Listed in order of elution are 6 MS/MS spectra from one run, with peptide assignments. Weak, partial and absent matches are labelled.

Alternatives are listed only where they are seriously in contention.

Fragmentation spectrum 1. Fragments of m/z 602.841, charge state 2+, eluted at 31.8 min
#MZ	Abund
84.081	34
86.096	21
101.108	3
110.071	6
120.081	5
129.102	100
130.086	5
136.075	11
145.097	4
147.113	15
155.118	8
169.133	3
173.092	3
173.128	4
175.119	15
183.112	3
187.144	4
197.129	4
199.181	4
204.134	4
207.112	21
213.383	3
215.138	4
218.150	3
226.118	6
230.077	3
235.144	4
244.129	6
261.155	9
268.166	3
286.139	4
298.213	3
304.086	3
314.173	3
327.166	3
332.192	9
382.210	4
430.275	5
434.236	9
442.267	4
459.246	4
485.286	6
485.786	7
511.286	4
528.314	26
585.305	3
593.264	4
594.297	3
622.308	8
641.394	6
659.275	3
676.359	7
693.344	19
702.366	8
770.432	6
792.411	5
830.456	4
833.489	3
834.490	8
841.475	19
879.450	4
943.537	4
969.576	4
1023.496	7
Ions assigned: 147.11 y1 +K; 261.16 y2 +N; 332.19 y3 +A; 528.31 y5 +PV; 641.39 y6 +I; 770.43 y7 +E; 841.48 y8 +A; 969.58 y9 +K; 485.29 y9^2+; 434.24 b4; 676.36 b6 +EI; 943.54 b9 +PVA; 129.10 y1-H2O; 130.09 y1-NH3; 244.13 y2-NH3; 511.29 y5-NH3; 207.11 a2; 268.17 internal PVA; 382.21 internal PVAN; 442.27 internal KAEI; 84.08 imm K-NH3; 86.10 imm L/I; 101.11 imm K; 120.08 imm F; 485.79 y9^2+ 13C
Likeliest peptide: SFKAEIPVANK via the M+1 peak (prob. 0.99)

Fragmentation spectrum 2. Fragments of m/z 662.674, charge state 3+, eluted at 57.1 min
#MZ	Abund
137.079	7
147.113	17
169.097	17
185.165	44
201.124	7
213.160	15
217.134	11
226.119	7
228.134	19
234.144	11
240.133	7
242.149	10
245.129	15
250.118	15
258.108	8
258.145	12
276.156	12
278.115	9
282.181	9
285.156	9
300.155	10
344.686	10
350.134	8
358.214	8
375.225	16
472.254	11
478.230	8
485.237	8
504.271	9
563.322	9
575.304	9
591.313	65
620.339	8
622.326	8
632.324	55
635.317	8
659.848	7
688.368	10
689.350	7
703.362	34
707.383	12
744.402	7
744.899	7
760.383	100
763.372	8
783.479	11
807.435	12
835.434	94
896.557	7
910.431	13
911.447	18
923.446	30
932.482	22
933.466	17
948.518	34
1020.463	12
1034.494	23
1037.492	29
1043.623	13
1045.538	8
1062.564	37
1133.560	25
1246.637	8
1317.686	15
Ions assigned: 147.11 y1 +K; 276.16 y2 +E; 375.23 y3 +V; 504.27 y4 +E; 575.30 y5 +A; 632.32 y6 +G; 703.36 y7 +A; 760.38 y8 +G; 923.45 y9 +Y; 1037.49 y10 +N; 478.23 b4; 591.31 b5 +L; 688.37 b6 +P; 344.69 b6^2+; 835.43 b7 +F; 948.52 b8 +I; 1062.56 b9 +N; 258.15 y2-H2O; 1020.46 y10-NH3; 169.10 b2-NH3; 1045.54 b9-NH3; 563.32 a5; 807.44 a7; 217.13 internal PF-CO; 228.13 internal IN; 245.13 internal PF; 250.12 internal NY-CO; 258.11 internal GAE; 278.12 internal NY; 300.16 internal AEV; 350.13 internal GEY; 358.21 internal LPF; 472.25 internal PFIN; 635.32 internal PFINY
Likeliest peptide: KGEYLPFINYGAGAEVEK via the M+1 peak (prob. 0.99)

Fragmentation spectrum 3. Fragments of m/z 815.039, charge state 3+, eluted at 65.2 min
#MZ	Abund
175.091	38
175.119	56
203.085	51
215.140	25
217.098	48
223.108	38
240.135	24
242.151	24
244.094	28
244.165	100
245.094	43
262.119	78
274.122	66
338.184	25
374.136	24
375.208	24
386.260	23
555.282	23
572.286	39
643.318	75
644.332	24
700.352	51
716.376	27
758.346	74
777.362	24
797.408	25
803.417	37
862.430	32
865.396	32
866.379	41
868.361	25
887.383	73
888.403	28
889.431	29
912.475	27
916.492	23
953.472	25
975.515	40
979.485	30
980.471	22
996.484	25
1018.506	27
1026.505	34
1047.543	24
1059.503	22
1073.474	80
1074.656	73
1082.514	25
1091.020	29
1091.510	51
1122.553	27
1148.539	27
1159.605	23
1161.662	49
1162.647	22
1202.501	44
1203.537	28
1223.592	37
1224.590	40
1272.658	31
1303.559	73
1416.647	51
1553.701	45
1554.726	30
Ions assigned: 175.12 y1 +R; 572.29 y4 +YSF; 643.32 y5 +A; 758.35 y6 +D; 887.38 y7 +E; 1073.47 y8 +W; 1202.50 y9 +E; 1303.56 y10 +T; 1416.65 y11 +L; 1553.70 y12 +H; 777.36 y12^2+; 262.12 b2 +FN; 245.09 b2-NH3; 374.14 b3-NH3
Likeliest peptide: FNEEQQLHLTEWEDAYSFR via the M+1 peak (prob. 0.98)

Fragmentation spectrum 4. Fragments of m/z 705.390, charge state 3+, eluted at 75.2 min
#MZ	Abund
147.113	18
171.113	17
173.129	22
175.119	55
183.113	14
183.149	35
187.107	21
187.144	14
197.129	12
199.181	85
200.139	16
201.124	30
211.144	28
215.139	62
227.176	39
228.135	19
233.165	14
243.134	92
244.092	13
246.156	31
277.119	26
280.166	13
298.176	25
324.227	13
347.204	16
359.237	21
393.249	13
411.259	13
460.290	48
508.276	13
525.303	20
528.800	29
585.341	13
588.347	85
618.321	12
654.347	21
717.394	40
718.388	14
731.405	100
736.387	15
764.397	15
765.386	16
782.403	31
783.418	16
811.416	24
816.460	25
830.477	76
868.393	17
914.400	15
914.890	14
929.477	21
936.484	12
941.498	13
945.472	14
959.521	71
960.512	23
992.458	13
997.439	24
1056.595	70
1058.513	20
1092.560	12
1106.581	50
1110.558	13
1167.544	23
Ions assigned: 175.12 y1 +R; 246.16 y2 +A; 359.24 y3 +I; 460.29 y4 +T; 588.35 y5 +Q; 731.41 y6 +E(+14.02); 830.48 y7 +V; 959.52 y8 +E; 1106.58 y9 +F; 227.18 b2 +LL; 324.23 b3 +P; 941.50 y8-H2O; 199.18 a2; 280.17 internal PLS-H2O; 298.18 internal PLS; 411.26 internal LPLS; 525.30 internal PLSLN; 654.35 internal PLSLNE
Likeliest peptide: LLPLSLNEQFEVE(+14.02)QTIAR (prob. 0.75); else LLPLSLNEQFE(+14.02)VEQTIAR (prob. 0.15)
The peaks do not settle the modification site.

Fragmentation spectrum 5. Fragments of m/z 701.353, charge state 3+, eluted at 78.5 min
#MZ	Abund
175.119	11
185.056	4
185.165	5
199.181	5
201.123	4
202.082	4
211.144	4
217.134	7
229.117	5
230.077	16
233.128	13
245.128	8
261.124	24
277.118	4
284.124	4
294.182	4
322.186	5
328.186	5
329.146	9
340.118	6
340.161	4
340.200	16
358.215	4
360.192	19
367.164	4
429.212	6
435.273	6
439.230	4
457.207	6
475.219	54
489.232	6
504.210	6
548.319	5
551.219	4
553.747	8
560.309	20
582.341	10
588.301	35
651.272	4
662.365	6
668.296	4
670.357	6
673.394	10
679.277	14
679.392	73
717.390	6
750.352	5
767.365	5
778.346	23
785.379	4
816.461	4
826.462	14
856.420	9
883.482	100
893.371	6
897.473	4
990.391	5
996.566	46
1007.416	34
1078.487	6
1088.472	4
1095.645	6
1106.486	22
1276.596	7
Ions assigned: 175.12 y1 +R; 322.19 y2 +F; 435.27 y3 +I; 582.34 y4 +F; 679.39 y5 +P; 340.20 y5^2+; 826.46 y6 +F; 883.48 y7 +G; 996.57 y8 +L; 1095.65 y9 +V; 548.32 y9^2+; 551.22 b5; 679.28 b6 +Q; 778.35 b7 +V; 893.37 b8 +N(+0.98); 1007.42 b9 +N; 504.21 b9^2+; 1106.49 b10 +V; 553.75 b10^2+; 1276.60 b12 +LG; 662.37 y5-NH3; 185.06 b2-H2O; 990.39 b9-NH3; 1088.47 b10-H2O; 750.35 a7; 1078.49 a10; 202.08 internal N(+0.98)N-CO; 217.13 internal FP-CO; 230.08 internal N(+0.98)N; 245.13 internal FP; 329.15 internal VN(+0.98)N; 340.16 internal PNQ; 358.22 internal PFI; 439.23 internal PNQV; 457.21 internal NQVN(+0.98); 668.30 internal PNQVN(+0.98)N
Likeliest peptide: SDHPNQVN(+0.98)NVLGFPFIFR (prob. 0.90); else SDHPNQVNN(+0.98)VLGFPFIFR (prob. 0.05)
The peaks do not settle the modification site.

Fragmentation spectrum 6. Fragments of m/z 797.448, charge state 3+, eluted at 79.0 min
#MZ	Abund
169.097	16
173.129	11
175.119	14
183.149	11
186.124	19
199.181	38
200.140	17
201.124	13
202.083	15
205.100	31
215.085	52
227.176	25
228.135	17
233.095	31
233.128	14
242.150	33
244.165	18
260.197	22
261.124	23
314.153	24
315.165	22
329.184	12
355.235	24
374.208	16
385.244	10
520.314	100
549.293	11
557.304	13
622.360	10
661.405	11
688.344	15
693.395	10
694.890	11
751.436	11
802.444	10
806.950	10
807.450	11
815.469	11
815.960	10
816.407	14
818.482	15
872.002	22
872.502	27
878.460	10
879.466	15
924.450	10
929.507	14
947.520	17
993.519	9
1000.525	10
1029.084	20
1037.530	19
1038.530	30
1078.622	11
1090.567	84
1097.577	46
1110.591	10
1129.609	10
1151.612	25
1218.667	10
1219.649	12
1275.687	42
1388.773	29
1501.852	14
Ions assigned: 260.20 y2 +LK; 622.36 y5 +FNT; 693.40 y6 +A; 879.47 y7 +W; 993.52 y8 +N; 1090.57 y9 +P; 1218.67 y10 +K; 1275.69 y11 +G; 1388.77 y12 +L; 694.89 y12^2+; 1501.85 y13 +I; 751.44 y13^2+; 815.47 y14^2+ +Q; 872.00 y15^2+ +L; 1029.08 y18^2+ +SNI; 1078.62 y19^2+ +V; 233.10 b2 +MT; 806.95 y14-NH3^2+; 215.09 b2-H2O; 314.15 b3-H2O; 205.10 a2; 315.17 internal SNI; 329.18 internal NTL; 355.24 internal ILQ; 807.45 y14-NH3^2+ 13C; 872.50 y15^2+ 13C
Likeliest peptide: MTVSNILQILGKPNWAFNTLK via the M+2 peak (prob. 0.99)

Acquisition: Source species: Maribacter sp. MAR_2009_72. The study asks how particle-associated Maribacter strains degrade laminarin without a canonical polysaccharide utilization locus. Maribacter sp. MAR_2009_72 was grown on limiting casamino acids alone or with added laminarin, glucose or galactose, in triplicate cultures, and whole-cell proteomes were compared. The sample: strain: MAR_2009_72 (DSM 29384); material: cells; medium: HaHa_100V with 0.3 g/L casamino acids; treatment: galactose; dose: 2 g/L; time: harvest at OD600 0.25. The proteins had been digested by trypsin. The instrument was Q Exactive HF, and the fragmentation method was HCD.